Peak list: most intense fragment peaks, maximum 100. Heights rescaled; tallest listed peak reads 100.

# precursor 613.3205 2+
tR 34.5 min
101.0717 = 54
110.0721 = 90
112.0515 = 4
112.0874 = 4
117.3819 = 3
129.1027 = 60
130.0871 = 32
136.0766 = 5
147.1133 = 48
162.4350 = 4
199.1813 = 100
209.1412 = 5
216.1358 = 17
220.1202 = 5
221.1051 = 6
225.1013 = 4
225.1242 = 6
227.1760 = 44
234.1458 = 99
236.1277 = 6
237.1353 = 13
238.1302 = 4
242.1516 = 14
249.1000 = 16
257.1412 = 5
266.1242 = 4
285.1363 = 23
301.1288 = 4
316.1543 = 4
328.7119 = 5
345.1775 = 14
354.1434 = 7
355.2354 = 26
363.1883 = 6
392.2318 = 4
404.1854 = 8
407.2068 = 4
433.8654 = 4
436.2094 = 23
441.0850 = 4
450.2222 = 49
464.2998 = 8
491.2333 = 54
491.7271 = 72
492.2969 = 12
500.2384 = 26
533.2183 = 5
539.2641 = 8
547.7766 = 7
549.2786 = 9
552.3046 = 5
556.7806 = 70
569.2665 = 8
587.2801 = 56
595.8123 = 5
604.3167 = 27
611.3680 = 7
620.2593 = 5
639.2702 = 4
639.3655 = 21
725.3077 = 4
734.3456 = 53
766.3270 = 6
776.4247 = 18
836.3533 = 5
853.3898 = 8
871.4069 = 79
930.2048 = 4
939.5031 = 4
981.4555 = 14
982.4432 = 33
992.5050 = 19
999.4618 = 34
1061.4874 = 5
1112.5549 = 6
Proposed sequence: ILQHFHSESK
Confidence: confident, 99%
Modifications: none
Chemical formula: C55H84N16O16
Theoretical neutral mass: 1224.6251 Da
Precursor mass error: +1.1 ppm
Bond coverage: 9 of 9
Source protein: Glutamine amidotransferase-like class 1 domain-containing protein 1 (GATD1, Q8NB37)
Residues: 110-119
Taxon: Homo sapiens
Neutral mass: 1224.626 Da
Peak identities: 199.18 is a2, 234.15 is y2, 110.07 is immonium H, 871.41 is y7, 491.73 is y8-NH3++, 556.78 is y9++, 129.10 is y1-H2O, 587.28 is y5, 101.07 is immonium Q, 491.23 is y8-H2O++, 734.35 is y6, 450.22 is y4, 147.11 is y1, 227.18 is b2, 999.46 is y8, 982.44 is y8-NH3, 130.09 is y1-NH3, 604.32 is precursor-H2O++, 355.24 is b3, 500.24 is y8++, 285.14 is y5-H2O++, 436.21 is y7++, 639.37 is b5, 992.51 is b8, 776.42 is b6, 216.14 is y2-H2O, 345.18 is y3-H2O, 981.46 is y8-H2O, 242.15 is internal LQ, 492.30 is b4, 853.39 is y7-H2O, 569.27 is y5-H2O, 464.30 is a4, 547.78 is y9-H2O++, 354.14 is internal HSE, 611.37 is a5, 363.19 is y3, 1112.55 is y9, 238.13 is internal QH-CO, 266.12 is internal QH, 225.10 is internal HS

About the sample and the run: The sample derives from Homo sapiens. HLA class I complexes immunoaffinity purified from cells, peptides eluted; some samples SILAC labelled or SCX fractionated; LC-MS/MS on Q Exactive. Sample details: material: cells; extract: HLA class I bound peptides (immunoprecipitation); fraction: SCX fraction 3. Ion dissociation was performed by HCD.